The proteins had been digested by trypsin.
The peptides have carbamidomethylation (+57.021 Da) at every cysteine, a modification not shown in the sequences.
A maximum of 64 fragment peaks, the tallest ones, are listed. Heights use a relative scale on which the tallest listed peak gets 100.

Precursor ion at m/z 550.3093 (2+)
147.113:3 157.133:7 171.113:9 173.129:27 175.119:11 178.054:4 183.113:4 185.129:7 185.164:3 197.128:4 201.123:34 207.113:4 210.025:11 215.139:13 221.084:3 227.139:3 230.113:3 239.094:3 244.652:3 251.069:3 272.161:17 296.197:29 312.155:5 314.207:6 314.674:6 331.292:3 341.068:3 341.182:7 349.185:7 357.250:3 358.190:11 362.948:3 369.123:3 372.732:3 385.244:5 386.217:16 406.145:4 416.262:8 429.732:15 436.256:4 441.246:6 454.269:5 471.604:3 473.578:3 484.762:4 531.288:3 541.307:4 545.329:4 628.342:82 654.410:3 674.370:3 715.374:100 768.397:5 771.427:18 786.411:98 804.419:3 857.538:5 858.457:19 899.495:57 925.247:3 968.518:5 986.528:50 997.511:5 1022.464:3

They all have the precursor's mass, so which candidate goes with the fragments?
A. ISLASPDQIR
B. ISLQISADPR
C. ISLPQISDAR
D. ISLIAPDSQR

Choice A, ISLASPDQIR. Tally of matched b and y ions: 13 for A, 6 for B, 6 for C and 6 for D.

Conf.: very strong
Fragment assignments: 715.374 y6, 786.411 y7, 628.342 y5, 899.495 y8, 986.528 y9, 201.123 b2, 296.197 b3-H2O, 173.129 a2, 272.161 SLA internal, 175.119 y1, 358.190 y6++, 416.262 y3, 185.129 LA internal, 349.185 y6-H2O++, 157.133 LA-CO internal, 441.246 y8-H2O++, 314.674 y5++, 314.207 b3, 968.518 y9-H2O, 385.244 b4, 768.397 y7-H2O, 454.269 b5-H2O, 541.307 parent-H2O++, 183.113 b2-H2O, 484.762 y9-H2O++, 531.288 y4, 357.250 a4